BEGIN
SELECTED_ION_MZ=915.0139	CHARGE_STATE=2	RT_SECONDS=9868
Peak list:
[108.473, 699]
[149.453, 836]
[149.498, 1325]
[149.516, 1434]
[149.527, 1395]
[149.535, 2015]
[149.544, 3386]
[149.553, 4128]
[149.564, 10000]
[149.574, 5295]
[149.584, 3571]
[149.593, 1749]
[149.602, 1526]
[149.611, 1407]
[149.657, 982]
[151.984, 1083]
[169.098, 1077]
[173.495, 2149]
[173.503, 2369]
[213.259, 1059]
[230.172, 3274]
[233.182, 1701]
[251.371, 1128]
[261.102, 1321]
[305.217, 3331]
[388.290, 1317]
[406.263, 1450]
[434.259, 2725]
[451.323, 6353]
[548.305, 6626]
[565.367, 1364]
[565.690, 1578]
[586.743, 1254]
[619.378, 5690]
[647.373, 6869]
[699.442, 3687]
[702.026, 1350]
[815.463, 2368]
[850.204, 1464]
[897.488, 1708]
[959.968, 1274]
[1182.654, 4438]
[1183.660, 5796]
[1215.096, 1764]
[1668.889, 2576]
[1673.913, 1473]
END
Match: [TMTpro]-ENVPAWETFK[TMTpro] (strong)
Modified residues: a TMTpro tag on the N-terminus and a TMTpro tag on K10; Precursor error: +6.3 ppm; Share of listed intensity explained: 41%; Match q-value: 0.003; From protein: RNA helicase aquarius (Aqr, Q8CFQ3); Organism: Mus musculus; Neutral mass: 1828.013 Da
Explained peaks:
305.217 whole tag
406.263 a(1)
434.259 b(1)
451.323 y(1)
548.305 b(2)
619.378 a(3)
647.373 b(3)
699.442 y(3)
815.463 b(5)
1182.654 y(7)
1183.660 y(7) iso1

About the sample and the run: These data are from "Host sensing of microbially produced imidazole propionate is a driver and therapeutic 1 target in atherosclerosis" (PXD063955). The sample derives from Mus musculus. The protease used was trypsin. MS/MS on Orbitrap Fusion, fragmentation by HCD.